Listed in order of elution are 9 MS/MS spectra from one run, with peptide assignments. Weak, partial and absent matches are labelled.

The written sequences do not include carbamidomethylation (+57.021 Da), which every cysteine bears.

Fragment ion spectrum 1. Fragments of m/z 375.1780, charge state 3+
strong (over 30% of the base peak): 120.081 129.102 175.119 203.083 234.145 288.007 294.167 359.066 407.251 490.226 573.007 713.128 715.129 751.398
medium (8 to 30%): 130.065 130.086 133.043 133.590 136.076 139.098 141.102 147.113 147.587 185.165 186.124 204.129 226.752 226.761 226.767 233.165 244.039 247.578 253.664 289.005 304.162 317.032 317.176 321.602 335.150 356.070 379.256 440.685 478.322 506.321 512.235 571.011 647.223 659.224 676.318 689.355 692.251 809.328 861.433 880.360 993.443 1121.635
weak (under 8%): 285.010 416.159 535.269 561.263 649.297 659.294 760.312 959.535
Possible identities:
1) KM[+15.9949]TWADAER (prob. 60%)
Labelled peaks:
y1 175.119
y2 304.162
y4 490.226
y5 561.263

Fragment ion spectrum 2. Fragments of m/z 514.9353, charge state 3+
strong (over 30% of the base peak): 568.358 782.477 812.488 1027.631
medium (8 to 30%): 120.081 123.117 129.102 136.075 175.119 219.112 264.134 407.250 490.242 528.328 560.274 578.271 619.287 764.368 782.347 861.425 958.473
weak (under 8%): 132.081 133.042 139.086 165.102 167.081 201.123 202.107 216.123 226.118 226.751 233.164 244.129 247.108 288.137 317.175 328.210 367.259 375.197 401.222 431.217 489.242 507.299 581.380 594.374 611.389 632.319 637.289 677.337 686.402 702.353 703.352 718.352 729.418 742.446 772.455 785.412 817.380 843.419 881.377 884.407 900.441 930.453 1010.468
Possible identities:
1) LSLPSSPPSVGSVCR (prob. 90%)
Labelled peaks:
y1 175.119
y5 578.271
y6 677.337
y7 764.368
y8 861.425
y8^2 431.217
y9 958.473
b2 201.123
y8-H2O 843.419
imm. C(cam) 133.042

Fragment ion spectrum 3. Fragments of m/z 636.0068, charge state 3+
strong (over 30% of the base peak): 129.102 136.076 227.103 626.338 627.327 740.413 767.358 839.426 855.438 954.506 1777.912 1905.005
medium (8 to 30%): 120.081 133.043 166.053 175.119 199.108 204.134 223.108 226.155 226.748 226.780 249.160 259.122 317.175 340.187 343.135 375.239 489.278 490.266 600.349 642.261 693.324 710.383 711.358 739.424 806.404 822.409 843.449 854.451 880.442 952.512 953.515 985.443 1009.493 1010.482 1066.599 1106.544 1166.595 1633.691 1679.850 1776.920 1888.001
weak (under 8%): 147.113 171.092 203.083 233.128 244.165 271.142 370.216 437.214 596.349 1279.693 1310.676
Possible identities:
1) KPEIQNEIVDLHNSLR isolated at M+1 (prob. 60%)
2) KPEIQNEIVDLHN[+0.9840]SLR (prob. 30%)
Labelled peaks (first sequence):
y1 175.119
y3 375.239
y4 489.278
y5 626.338
y6 739.424
y6^2 370.216
y7 854.451
y8 953.515
y9 1066.599
y14 1679.850
y15 1776.920
b2 226.155
b5 596.349
b6 710.383
b7 839.426
b8 952.512
b10 1166.595
b11 1279.693
y15-NH3^2 880.442
b7-NH3 822.409
int(PEI) 340.187
y15+i 1777.912

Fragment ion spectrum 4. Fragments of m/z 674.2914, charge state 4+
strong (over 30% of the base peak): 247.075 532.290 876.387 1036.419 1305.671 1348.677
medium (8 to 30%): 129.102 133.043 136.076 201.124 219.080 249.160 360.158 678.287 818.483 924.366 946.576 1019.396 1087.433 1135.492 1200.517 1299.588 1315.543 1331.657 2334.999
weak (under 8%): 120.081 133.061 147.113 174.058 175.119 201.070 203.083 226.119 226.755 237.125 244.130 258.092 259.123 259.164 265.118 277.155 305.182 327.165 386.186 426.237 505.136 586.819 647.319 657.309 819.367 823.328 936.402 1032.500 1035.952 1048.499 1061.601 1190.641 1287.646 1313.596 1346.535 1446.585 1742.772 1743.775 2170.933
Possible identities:
1) MDIYTYSREN[+0.9840]GDIVCGGDDPCKK (prob. 90%)
Labelled peaks:
y1 147.113
y4 532.290
y5 647.319
y7 819.367
y8 876.387
y9 1036.419
y10 1135.492
y18^2 1035.952
y20 2334.999
b2 247.075
b3 360.158
b12 1446.585
y1-H2O 129.102
y9-NH3 1019.396
a2 219.080
int(PCK) 386.186
imm. C(cam) 133.043
imm. Y 136.076

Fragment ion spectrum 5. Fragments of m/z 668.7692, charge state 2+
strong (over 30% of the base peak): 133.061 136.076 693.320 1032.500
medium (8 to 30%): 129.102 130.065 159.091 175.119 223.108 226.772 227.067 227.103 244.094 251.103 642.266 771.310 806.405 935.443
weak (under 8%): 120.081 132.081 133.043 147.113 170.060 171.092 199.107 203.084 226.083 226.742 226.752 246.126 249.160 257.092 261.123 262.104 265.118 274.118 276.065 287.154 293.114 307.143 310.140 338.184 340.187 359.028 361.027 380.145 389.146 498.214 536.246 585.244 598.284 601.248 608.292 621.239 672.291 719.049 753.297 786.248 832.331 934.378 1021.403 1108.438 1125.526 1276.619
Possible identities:
1) WSDYSSVSYEN (prob. 45%)
Labelled peaks:
y1 133.061
y2 262.104
b2 274.118
b3 389.146
y2-H2O 244.094
b5-H2O 621.239
a2 246.126
int(SYE) 380.145
imm. Y 136.076
imm. W 159.091

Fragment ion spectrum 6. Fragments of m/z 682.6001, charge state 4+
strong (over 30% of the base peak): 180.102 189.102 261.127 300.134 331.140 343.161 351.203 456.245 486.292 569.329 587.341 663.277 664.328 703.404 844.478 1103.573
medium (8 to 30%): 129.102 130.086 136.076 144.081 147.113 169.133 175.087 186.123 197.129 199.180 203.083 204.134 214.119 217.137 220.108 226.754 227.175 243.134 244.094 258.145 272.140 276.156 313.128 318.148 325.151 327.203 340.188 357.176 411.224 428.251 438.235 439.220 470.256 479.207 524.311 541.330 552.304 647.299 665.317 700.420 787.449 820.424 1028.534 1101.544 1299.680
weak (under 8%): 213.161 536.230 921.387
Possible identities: unidentified

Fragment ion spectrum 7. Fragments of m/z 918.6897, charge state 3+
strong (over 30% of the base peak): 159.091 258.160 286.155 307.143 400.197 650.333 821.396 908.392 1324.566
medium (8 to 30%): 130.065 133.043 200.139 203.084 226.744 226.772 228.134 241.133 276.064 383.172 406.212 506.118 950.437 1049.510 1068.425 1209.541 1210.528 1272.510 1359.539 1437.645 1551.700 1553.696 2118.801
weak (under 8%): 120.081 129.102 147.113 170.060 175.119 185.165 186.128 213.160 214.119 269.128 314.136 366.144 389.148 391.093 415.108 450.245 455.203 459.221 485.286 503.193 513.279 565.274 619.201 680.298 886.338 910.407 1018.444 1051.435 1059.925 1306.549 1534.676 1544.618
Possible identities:
1) DDCDLP[+15.9949]ESCTGQSGFCPMDDFQR isolated at M+1 (prob. 85%)
Labelled peaks:
y1 175.119
y3 450.245
y4 565.274
y5 680.298
y7 908.392
y8 1068.425
y10 1272.510
y11 1359.539
y13 1544.618
b3 391.093
b4 506.118
b5 619.201
y2-NH3 286.155
imm. F 120.081
imm. C(cam) 133.043

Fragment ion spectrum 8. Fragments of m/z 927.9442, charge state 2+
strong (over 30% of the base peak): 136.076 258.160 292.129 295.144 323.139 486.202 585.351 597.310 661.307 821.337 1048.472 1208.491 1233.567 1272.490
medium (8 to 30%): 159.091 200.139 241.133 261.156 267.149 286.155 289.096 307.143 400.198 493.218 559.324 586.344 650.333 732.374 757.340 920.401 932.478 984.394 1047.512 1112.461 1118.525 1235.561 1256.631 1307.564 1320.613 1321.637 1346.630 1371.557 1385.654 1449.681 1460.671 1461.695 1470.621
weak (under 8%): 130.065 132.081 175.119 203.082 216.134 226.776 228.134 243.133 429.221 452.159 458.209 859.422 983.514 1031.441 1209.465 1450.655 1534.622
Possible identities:
1) AGYLESWDSLM[+15.9949]PNINK isolated at M+1 (prob. 65%)
Labelled peaks:
y2 261.156
y6 732.374
y8 932.478
y9 1047.512
y11 1320.613
y12 1449.681
b3 292.129
y9-CH4SO 983.514
y11-CH4SO 1256.631
imm. Y 136.076
imm. W 159.091

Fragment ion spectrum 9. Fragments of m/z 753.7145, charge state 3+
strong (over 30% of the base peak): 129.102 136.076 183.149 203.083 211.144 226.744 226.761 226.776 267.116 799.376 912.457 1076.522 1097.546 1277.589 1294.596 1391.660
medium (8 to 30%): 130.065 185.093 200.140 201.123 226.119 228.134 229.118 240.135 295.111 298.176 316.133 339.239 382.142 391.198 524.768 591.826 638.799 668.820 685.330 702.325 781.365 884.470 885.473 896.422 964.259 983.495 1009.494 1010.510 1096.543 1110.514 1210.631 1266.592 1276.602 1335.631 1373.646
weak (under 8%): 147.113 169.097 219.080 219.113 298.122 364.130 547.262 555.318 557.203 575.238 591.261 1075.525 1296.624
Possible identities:
1) DLINVQPAAPQTLDSFGEWR isolated at M+2 (prob. 60%)
Labelled peaks:
y4 547.262
y6 781.365
y8 1009.494
y9 1110.514
y11 1335.631
b2 229.118
b5 555.318
a2 201.123

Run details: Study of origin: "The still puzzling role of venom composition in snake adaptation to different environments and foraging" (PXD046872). Pooled venom per species (30 µg) reduced, alkylated, FASP trypsin digestion, StageTip C18 desalting; 100 ng injected in triplicate on PepMap Neo C18 nanoLC, Orbitrap Exploris 480, positive DDA top-20 HCD. Experimental condition: material: venom (pooled per species); extract: in-solution tryptic digest (FASP); setting: wild-caught, Amazon rainforest. Enzyme: trypsin. The instrument was Orbitrap Exploris 480.